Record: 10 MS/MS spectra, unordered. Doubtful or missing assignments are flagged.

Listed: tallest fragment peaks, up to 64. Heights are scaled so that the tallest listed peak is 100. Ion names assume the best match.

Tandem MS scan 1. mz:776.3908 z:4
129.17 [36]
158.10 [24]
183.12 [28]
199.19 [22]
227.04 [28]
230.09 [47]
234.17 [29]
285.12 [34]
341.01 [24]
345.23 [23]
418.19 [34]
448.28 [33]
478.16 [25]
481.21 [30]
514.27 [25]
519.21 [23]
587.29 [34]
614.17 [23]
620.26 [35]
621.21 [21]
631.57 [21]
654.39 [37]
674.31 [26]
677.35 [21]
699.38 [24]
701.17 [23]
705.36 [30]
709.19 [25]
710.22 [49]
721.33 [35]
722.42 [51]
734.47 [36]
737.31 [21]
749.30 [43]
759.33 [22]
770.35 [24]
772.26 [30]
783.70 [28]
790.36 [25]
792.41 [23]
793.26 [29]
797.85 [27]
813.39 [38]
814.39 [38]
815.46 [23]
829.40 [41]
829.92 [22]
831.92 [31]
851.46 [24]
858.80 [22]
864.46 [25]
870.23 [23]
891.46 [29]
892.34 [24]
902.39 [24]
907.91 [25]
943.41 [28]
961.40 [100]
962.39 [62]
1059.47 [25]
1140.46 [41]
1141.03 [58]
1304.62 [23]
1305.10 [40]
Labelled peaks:
234.17 y2 +SK
448.28 y4 +TL
749.30 y7 +GED
864.46 y8 +D
961.40 y9 +P
481.21 y9 2+
677.35 y12 2+ +TYK
790.36 y14 2+ +LI
858.80 y15 2+ +H
1059.47 y19 2+
1141.03 y20 2+ +Y
1305.10 y23 2+ +NNV
870.23 y23 3+
907.91 y24 3+ +I
285.12 b3 +LGN
129.17 y1-H2O
674.31 y6-H2O
943.41 y9-H2O
478.16 b5-NH3
705.36 b7-H2O
962.39 y9 isotope
Sequence: LGNPINNVYN(deam)NTAHLITYKPDGEDTLSK (prob. 0.50) / LGNPINNVYNN(deam)TAHLITYKPDGEDTLSK (prob. 0.35) / LGNPIN(deam)NVYNNTAHLITYKPDGEDTLSK (prob. 0.05)
Positional isomers that this scan does not fully resolve.

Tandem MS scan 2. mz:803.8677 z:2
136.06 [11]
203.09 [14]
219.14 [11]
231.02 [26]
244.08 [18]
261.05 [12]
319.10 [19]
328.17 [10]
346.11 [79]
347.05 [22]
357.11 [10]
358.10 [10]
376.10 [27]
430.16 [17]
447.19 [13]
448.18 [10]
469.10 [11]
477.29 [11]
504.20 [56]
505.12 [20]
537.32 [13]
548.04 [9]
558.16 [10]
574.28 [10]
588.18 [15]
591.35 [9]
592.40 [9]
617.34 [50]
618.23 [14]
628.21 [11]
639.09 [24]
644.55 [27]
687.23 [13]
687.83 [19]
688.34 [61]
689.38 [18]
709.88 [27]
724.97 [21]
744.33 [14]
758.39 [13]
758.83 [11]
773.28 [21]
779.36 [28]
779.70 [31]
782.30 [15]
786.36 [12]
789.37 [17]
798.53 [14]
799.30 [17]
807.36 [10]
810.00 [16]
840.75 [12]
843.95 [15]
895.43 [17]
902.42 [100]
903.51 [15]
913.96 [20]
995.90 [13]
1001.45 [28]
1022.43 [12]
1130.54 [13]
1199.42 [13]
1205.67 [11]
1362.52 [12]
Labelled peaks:
319.10 y3 +GDK
447.19 y4 +Q
504.20 y5 +G
617.34 y6 +I
688.34 y7 +A
902.42 y9 +VN(deam)
1001.45 y10 +V
1130.54 y11 +E
231.02 b2 +TE
346.11 b3 +D
244.08 y2-H2O
430.16 y4-NH3
328.17 b3-H2O
588.18 b5-H2O
687.23 b6-H2O
203.09 a2
786.36 y8-NH3 or b7-H2O
505.12 y5 isotope
618.23 y6 isotope
689.38 y7 isotope
903.51 y9 isotope
Sequence: TEDMEVVN(deam)AIGQGDK (prob. 0.90)
PTMs: deamidation on N8

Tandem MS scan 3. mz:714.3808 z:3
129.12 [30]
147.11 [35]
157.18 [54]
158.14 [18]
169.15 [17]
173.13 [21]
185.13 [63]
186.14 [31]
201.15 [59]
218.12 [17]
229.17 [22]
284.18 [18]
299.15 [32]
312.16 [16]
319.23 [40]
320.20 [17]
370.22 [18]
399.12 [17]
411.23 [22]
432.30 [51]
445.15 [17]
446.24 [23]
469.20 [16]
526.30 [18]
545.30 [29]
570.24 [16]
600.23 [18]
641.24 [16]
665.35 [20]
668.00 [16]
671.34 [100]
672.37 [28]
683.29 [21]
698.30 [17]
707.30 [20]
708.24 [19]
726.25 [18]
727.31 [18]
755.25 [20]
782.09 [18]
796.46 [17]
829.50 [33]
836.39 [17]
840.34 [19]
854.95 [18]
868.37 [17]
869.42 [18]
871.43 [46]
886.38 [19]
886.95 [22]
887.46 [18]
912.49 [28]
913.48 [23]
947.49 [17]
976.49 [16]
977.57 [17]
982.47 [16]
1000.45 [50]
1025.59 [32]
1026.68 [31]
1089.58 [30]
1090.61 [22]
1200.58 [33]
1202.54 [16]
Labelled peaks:
147.11 y1 +K
218.12 y2 +A
319.23 y3 +T
432.30 y4 +L
829.50 y8
976.49 y9 +M(ox)
1089.58 y10 +L
836.39 y15 2+
886.95 y16 2+ +T
185.13 b2 +LA
299.15 b3 +N
370.22 b4 +A
129.12 y1-H2O
201.15 y2-NH3
157.18 a2
545.30 y5 or y10 2+
1090.61 y10 isotope
Sequence: LANATSEDHILM(ox)GNLLLTAK (prob. 0.99)
PTMs: oxidation on M12

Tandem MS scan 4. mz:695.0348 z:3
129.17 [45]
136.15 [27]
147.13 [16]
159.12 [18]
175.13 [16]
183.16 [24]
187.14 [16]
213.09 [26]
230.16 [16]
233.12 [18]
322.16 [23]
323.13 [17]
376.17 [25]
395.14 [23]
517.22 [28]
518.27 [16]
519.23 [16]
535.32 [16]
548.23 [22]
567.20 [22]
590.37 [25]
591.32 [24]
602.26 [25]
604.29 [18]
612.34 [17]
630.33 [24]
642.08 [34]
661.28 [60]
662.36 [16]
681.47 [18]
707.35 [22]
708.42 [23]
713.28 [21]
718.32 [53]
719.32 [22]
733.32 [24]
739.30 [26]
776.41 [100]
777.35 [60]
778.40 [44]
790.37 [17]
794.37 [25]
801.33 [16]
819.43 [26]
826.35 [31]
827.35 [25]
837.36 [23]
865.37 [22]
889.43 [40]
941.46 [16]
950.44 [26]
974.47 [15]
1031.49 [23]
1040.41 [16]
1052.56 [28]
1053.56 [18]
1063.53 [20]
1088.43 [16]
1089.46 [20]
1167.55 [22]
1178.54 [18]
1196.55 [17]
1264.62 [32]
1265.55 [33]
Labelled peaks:
147.13 y1 +K
187.14 y3 2+ +LL
604.29 y5 +C(cam)A
661.28 y6 +G
776.41 y7 +N(deam)
889.43 y8 +I
1052.56 y9 +Y
1167.55 y10 +D
1264.62 y11 +P
794.37 y14 2+ +PPQ
230.16 b2 +TK
819.43 b8
1031.49 b10 +PD
129.17 y1-H2O
213.09 b2-NH3
136.15 immonium Y
662.36 y6 isotope
777.35 y7 isotope
1053.56 y9 isotope
Sequence: TKPIGPPQPDYIN(deam)GC(cam)ALLK (prob. 0.98)
PTMs: deamidation on N13 and carbamidomethylation on C15

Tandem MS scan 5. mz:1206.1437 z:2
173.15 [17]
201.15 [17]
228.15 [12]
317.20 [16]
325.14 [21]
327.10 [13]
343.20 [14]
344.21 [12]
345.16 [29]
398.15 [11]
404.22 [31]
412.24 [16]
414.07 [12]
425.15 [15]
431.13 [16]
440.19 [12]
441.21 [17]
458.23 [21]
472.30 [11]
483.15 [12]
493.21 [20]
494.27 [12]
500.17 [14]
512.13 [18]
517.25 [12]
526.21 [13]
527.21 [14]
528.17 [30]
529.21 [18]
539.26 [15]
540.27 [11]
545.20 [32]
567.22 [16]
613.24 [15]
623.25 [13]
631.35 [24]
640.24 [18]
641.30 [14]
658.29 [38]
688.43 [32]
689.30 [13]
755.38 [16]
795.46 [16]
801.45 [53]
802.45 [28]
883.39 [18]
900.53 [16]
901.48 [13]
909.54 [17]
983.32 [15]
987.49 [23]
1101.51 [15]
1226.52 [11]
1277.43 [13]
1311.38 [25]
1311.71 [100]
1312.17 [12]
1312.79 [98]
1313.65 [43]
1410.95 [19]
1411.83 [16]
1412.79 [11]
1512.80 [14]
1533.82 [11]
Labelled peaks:
317.20 y3 +GIK
404.22 y4 +S
517.25 y5 +I
631.35 y6 +N
688.43 y7 +G
801.45 y8 +L
900.53 y9 +V
987.49 y10 +S
1101.51 y11 +N
1311.71 y13 +PL
1410.95 y14 +V
201.15 b2 +SI
431.13 b4 +DN(deam)
545.20 b5 +N
658.29 b6 +I
414.07 b4-NH3
527.21 b5-H2O
528.17 b5-NH3
640.24 b6-H2O
755.38 b8-NH3
883.39 b9-NH3
983.32 b10-H2O
173.15 a2
689.30 y7 isotope
802.45 y8 isotope
1411.83 y14 isotope
Sequence: SIDN(deam)NIGGQTVPLNSVLGNISGIK (prob. 0.85) / SIDNN(deam)IGGQTVPLNSVLGNISGIK (prob. 0.10)
Positional isomers that this scan does not fully resolve.
PTMs: deamidation on N4

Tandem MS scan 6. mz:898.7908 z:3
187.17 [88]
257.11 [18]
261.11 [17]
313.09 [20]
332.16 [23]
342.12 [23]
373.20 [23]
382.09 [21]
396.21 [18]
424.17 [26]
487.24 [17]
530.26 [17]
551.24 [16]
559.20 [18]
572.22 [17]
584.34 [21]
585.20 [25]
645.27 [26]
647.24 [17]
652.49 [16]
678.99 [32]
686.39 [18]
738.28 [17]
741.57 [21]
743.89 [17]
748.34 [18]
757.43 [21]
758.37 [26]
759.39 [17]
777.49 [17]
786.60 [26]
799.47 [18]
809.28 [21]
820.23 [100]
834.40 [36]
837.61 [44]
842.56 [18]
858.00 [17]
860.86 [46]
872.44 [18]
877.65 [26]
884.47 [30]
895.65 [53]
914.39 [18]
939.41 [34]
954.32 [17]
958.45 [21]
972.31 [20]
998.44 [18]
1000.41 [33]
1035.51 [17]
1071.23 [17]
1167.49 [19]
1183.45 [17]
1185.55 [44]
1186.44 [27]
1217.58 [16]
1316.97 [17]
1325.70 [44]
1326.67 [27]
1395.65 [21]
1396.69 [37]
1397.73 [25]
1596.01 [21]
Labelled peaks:
584.34 y5
758.37 y7 +SS
1000.41 y9 +LE
1185.55 y11 +GQ
1395.65 y13 +PI
373.20 b4
1396.69 b13
1167.49 y11-H2O
895.65 b17-H2O 2+
487.24 y4 or b5
1217.58 b23-NH3 2+ or b23-H2O 2+
1186.44 y11 isotope
1397.73 b13 isotope
Sequence: TISANLDQQEAQPIGQLESSPDKPK (prob. 0.65)

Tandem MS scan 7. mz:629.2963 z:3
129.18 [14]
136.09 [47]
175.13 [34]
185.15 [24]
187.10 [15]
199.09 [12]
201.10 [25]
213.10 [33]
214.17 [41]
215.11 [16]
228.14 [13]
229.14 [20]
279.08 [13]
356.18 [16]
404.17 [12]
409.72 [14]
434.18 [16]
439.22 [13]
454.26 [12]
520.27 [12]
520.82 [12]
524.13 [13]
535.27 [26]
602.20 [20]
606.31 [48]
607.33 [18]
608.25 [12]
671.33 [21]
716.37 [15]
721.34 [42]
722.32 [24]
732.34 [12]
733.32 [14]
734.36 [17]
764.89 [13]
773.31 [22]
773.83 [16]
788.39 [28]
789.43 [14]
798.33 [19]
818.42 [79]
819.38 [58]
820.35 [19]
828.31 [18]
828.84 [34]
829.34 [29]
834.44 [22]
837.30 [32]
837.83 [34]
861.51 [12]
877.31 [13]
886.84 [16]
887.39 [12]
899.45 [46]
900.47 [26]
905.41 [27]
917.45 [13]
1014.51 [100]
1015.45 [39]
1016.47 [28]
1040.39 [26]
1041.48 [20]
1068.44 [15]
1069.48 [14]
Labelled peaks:
175.13 y1 +R
434.18 y4 +GAM
535.27 y5 +T
606.31 y6 +A
721.34 y7 +D
818.42 y8 +P
409.72 y8 2+
602.20 y11 2+ +E(na)AY
716.37 y13 2+ +LD
773.31 y14 2+ +N
837.83 y15 2+ +Q
886.84 y16 2+ +V
213.10 b2 +LV
834.44 b7
905.41 b8 +A
1068.44 b9 +Y
185.15 a2
136.09 immonium Y
607.33 y6 isotope
722.32 y7 isotope
Sequence: LVQNLDEAYPDATGAMR with a sodium ion in place of a proton (+21.982 Da); the site is not settled (prob. 0.90)

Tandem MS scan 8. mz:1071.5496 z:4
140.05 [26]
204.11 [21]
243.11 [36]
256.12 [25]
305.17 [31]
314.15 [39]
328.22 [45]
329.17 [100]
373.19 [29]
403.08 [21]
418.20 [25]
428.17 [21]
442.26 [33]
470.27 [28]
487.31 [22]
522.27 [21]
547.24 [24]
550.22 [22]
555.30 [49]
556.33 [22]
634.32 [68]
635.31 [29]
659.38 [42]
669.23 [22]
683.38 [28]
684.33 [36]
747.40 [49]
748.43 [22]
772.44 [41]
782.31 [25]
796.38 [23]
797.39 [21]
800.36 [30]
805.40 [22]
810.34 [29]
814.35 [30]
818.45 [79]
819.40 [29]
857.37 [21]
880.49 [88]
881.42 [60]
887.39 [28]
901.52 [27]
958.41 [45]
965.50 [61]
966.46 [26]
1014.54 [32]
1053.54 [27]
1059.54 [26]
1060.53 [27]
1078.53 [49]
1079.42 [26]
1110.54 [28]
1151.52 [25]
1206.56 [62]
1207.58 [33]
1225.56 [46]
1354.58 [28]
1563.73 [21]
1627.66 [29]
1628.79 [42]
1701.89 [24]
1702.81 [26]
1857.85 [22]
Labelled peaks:
373.19 y3 +LIK
487.31 y4 +N
659.38 y6 +GD
772.44 y7 +I
887.39 y8 +D
958.41 y9 +A
1059.54 y10 +T
1206.56 y11 +F
243.11 b2 +NQ
314.15 b3 +A
555.30 b5 +LQ
683.38 b6 +Q
796.38 b7 +L
1151.52 b10 +QQV
747.40 b13 2+ +QTL
470.27 y4-NH3
556.33 b5 isotope
1207.58 y11 isotope
Sequence: NQALQQLQQVQTLELEQEVN(deam)QGQIESVFTADIGDNLIK (prob. 0.20) / NQALQQLQQVQTLELEQEVNQGQIESVFTADIGDNLIK at M+1 (prob. 0.20) / NQALQQ(deam)LQQVQTLELEQEVNQGQIESVFTADIGDNLIK (prob. 0.10) / NQALQ(deam)QLQQVQTLELEQEVNQGQIESVFTADIGDNLIK (prob. 0.05)

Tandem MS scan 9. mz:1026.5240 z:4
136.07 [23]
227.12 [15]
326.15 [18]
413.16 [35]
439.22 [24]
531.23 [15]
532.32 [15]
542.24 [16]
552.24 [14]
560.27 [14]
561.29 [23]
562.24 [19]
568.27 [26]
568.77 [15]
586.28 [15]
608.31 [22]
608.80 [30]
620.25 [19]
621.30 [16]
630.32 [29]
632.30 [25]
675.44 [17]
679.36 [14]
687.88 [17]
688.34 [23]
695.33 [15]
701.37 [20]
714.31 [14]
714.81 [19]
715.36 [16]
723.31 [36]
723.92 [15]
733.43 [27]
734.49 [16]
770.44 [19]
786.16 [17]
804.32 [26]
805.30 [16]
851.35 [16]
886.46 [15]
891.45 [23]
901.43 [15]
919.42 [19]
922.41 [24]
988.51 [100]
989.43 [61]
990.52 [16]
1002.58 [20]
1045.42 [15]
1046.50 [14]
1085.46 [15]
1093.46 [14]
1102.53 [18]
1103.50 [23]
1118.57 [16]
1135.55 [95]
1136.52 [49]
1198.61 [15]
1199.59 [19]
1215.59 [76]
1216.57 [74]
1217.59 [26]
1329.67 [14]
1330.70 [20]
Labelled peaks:
630.32 y6
701.37 y7 +A
531.23 y10 2+ +VNF
1118.57 y11 +G
1215.59 y12 +P
608.31 y12 2+
227.12 b2 +LL
620.25 b6
733.43 b7 +L
988.51 b10 +PGT
1103.50 b11 +D
552.24 b11 2+
608.80 b12 2+ +L
687.88 b14 2+ +TG
723.31 b15 2+ +A
715.36 b7-H2O
1199.59 b12-NH3
136.07 immonium Y
734.49 b7 isotope
989.43 b10 isotope
Sequence: LLANAHLPGTDLTGAMLPEADFYQAYLPGVNFAGANLQK at M+1 (prob. 0.85)
PTMs: none

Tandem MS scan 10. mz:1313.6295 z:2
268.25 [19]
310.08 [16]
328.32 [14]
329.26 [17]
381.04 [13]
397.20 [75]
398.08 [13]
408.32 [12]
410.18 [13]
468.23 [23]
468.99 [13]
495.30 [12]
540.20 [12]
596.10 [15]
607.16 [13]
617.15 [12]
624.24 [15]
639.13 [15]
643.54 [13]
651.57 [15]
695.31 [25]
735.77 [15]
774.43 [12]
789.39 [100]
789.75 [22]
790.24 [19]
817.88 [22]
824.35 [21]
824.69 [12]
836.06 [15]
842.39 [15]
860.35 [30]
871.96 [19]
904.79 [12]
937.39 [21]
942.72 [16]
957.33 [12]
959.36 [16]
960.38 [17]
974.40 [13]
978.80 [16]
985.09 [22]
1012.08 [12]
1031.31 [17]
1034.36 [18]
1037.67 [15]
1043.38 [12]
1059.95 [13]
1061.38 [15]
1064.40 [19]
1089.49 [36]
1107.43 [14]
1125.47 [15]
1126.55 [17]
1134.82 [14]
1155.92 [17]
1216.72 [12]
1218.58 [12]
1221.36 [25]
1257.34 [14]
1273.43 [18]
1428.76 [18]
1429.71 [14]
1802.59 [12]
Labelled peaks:
789.39 y7
860.35 y8 +A
959.36 y9 +V
1216.72 y11 +QE
1802.59 y16
268.25 b3 +PAV
397.20 b4 +E
624.24 b6 +VQ
695.31 b7 +A
824.35 b8 +E
1125.47 b11 +GED
842.39 y8-H2O
607.16 b6-NH3
1107.43 b11-H2O
468.23 a5
398.08 b4 isotope
Sequence: PAVEVQAEGEDVWQEVAPETSEVK (prob. 0.90)
PTMs: none

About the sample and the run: The sample under study is from Trichodesmium erythraeum IMS101. Sample details: strain: IMS101. Proteins were digested with trypsin. Instrument for these spectra: Orbitrap Fusion. Expect fragment mass errors of up to 0.5 m/z.